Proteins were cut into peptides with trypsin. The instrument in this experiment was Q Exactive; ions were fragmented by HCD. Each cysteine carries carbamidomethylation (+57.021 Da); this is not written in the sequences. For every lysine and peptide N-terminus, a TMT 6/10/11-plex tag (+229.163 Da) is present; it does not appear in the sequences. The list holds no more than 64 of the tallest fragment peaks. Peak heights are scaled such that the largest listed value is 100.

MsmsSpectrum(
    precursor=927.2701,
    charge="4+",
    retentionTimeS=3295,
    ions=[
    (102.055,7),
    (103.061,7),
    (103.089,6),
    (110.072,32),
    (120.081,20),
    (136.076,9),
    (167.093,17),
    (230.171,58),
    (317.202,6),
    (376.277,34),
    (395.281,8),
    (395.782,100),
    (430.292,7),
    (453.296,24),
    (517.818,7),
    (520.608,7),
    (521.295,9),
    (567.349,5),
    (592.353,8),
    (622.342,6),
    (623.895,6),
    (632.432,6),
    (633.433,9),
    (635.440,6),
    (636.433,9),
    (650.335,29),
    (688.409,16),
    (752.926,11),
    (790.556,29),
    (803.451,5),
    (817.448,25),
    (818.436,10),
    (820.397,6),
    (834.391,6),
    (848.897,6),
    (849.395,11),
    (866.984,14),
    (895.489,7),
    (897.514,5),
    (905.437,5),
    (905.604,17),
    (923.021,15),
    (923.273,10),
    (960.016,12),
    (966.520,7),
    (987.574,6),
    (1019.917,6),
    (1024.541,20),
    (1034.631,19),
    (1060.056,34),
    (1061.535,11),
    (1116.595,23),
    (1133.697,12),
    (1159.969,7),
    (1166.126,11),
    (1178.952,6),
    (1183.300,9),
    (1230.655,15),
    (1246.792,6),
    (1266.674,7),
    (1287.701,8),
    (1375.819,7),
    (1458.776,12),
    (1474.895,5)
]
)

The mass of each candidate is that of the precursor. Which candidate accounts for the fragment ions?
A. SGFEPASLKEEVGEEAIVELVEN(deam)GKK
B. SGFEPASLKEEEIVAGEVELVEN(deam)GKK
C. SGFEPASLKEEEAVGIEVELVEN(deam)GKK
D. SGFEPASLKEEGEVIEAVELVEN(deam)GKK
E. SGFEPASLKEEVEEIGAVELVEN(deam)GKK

(A)
Matched b and y ions per candidate: 29 for A, 23 for B, 23 for C, 24 for D and 25 for E.

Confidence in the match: 99%
Ion assignments: 395.782 y3^2 | 230.171 whole tag | 1060.056 b16^2 | 376.277 y1 | 790.556 y3 | 650.335 b4 | 817.448 b11^2 | 453.296 y4^2 | 1116.595 b17^2 | 1024.541 b15^2 | 120.081 F immonium | 1034.631 y5 | 688.409 b9^2 | 1230.655 b19^2 | 923.021 precursor-NH3^4 | 866.984 b12^2 | 1458.776 b23^2 | 1133.697 y6 | 960.016 b14^2 | 752.926 b10^2 | 1166.126 b18^2 | 818.436 b6 | 923.273 precursor-NH3^4 13C | 521.295 b3 | 895.489 b13^2 | 1375.819 b9 | 102.055 E immonium | 517.818 y5^2 | 623.895 y7^2 | 317.202 b1 | 622.342 a4 | 987.574 y14^2 | 1246.792 y7 | 1474.895 y9 | 567.349 y6^2